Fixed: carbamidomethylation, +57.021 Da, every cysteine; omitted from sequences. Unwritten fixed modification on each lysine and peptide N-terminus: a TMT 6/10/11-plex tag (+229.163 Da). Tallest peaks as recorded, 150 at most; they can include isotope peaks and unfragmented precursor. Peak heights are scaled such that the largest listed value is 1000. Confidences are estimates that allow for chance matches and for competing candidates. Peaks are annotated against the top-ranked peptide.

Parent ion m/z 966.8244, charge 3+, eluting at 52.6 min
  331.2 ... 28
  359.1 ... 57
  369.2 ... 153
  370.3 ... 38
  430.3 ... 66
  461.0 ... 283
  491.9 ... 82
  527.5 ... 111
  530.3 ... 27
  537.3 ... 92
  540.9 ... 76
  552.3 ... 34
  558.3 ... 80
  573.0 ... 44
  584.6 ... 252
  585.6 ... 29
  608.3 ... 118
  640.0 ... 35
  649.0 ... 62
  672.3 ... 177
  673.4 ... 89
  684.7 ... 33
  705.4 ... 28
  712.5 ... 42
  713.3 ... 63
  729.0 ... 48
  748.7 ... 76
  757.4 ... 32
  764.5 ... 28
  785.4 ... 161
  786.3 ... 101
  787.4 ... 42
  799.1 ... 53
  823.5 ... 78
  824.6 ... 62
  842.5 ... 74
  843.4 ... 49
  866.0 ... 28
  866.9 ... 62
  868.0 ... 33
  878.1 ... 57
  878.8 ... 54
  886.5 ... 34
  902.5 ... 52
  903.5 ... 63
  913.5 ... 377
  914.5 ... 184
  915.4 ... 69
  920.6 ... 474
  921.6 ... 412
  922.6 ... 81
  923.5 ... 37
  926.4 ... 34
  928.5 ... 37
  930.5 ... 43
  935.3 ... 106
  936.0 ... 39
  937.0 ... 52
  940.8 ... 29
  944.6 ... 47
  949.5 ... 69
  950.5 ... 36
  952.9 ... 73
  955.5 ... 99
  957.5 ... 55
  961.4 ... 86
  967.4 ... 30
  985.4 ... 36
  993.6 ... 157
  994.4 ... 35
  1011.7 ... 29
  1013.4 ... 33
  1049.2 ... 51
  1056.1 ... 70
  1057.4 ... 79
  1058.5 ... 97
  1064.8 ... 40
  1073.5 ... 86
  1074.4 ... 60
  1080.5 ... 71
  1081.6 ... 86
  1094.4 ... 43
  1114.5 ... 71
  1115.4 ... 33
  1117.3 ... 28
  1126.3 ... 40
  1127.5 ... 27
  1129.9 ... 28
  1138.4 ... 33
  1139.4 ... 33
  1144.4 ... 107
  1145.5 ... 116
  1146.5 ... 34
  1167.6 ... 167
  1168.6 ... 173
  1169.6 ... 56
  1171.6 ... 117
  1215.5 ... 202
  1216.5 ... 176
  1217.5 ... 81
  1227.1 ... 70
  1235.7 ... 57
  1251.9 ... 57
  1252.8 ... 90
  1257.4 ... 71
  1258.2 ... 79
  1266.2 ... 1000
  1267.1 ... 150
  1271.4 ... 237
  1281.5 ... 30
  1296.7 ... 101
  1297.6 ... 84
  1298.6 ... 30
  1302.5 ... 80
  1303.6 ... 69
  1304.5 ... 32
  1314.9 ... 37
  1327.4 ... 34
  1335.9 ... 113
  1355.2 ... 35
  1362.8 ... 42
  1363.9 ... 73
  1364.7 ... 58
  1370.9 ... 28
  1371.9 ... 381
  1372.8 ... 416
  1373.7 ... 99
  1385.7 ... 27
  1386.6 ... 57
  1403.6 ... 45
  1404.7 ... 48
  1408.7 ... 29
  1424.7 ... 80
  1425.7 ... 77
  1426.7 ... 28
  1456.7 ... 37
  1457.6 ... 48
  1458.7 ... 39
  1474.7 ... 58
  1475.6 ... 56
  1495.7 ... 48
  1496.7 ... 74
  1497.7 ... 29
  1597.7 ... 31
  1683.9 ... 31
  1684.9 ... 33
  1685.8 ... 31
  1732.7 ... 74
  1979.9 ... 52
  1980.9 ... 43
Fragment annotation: 920.6 y6, 913.5 y15²⁺ or b6, 461.0 y6²⁺, 584.6 y8²⁺, 1215.5 b9, 672.3 b4, 1216.5 b9 M+1, 1167.6 y8, 785.4 b5, 993.6 y16²⁺, 369.2 y3, 608.3 b9²⁺, 786.3 b5 M+1, 1296.7 y9, 537.3 b7²⁺, 673.4 b4 M+1, 1073.5 b7, 1297.6 y9 M+1, 558.3 b3, 1424.7 y10, 1302.5 b10, 1057.4 y17²⁺, 823.5 y5, 1425.7 y10 M+1, 842.5 y13²⁺, 1080.5 y7, 1303.6 b10 M+1, 430.3 b2, 1074.4 b7 M+1, 1474.7 b12, 359.1 b1, 878.1 y14²⁺, 1475.6 b12 M+1, 902.5 y6-H2O, 1495.7 y11, 1362.8 b21²⁺, 370.3 y3 M+1, 1456.7 b12-H2O, 1684.9 y13 M+1, 1683.9 y13, 331.2 a1, 1127.5 b8-NH3, 1385.7 b11-H2O, 530.3 a3
Candidate sequences:
#1 EAQNLQCAASTAQESCPPKPPR	99%
Mods: only the fixed ones
Calculated monoisotopic mass: 2897.4530 Da
Share of listed intensity explained: 36%
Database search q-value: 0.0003
Protein: C2 domain-containing protein 2 (C2CD2, Q9Y426)
Residues: 238-259
Measured neutral mass: 2897.451 Da

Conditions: Organism(s): Homo sapiens. Proteins were digested with trypsin. Fragmentation was carried out by CID, with Orbitrap Fusion as the instrument. MS2 resolution: low (0.5 m/z tolerance).